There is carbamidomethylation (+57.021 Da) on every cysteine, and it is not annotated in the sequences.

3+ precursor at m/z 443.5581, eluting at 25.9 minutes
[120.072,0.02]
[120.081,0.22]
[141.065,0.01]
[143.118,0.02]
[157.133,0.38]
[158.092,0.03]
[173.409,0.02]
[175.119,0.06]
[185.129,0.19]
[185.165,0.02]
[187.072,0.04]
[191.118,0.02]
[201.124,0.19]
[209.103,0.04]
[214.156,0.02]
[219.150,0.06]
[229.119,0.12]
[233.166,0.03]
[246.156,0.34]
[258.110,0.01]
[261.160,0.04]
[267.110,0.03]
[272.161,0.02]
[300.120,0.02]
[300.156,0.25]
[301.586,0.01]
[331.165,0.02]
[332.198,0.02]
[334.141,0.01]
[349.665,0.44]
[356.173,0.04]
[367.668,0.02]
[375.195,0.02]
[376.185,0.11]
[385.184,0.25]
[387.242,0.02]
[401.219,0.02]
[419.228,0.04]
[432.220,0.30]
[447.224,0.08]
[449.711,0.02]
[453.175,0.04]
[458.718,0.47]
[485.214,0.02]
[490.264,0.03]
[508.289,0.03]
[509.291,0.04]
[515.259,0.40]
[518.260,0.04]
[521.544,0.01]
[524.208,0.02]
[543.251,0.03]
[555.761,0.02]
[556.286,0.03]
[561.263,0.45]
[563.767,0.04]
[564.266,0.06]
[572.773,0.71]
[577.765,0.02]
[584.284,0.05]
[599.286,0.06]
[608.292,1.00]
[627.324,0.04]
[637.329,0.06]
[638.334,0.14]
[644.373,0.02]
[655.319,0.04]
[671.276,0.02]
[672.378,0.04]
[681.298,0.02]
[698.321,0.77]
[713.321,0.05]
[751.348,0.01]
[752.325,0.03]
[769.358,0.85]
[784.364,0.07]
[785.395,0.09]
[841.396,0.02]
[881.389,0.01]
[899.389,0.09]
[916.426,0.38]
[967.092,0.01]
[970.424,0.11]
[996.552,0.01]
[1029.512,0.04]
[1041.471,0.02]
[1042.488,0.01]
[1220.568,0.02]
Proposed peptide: IADLFAHEGEAR
Probability correct: 0.99
Other candidates: none
Error: +0.3 ppm
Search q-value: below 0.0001
Protein: Shikimate kinase (aroK3, A0A0D8FRL9)
Position in protein: 60-71
Protein's organism: Ferrimicrobium acidiphilum
Residues the ladder does not order: none
Fragment ions: y1 = 175.12; y2 = 246.16; y3 = 375.20; y4 = 432.22; y5 = 561.26; y6 = 698.32; y6^2 = 349.67; y7 = 769.36; y7^2 = 385.18; y8 = 916.43; y8^2 = 458.72; y9 = 1029.51; y9^2 = 515.26; y10^2 = 572.77; y11^2 = 608.29; b2 = 185.13; b3 = 300.16; y1-NH3 = 158.09; y5-H2O = 543.25; y6-NH3 = 681.30; y7-H2O = 751.35; y8-H2O^2 = 449.71; y10-H2O^2 = 563.77; y11-H2O^2 = 599.29; a2 = 157.13; a3 = 272.16; int. AD = 187.07; int. DL-CO = 201.12; int. AH = 209.10; int. DL = 229.12; int. LF-CO = 233.17; int. GEA = 258.11; int. LF = 261.16; int. HE = 267.11; int. LFA = 332.20; int. FAH = 356.17; int. DLF = 376.19; int. ADLF = 447.22; int. HEGE = 453.18; int. FAHE = 485.21; imm. F = 120.08

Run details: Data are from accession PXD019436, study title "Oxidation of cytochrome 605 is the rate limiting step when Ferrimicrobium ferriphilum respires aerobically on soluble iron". The sample material stems from Ferrimicrobium acidiphilum DSM 19497. Recorded for this sample: strain: DSM 19497; material: cells. The digest was prepared with trypsin. The spectra come from Orbitrap Fusion, and fragmentation was by HCD.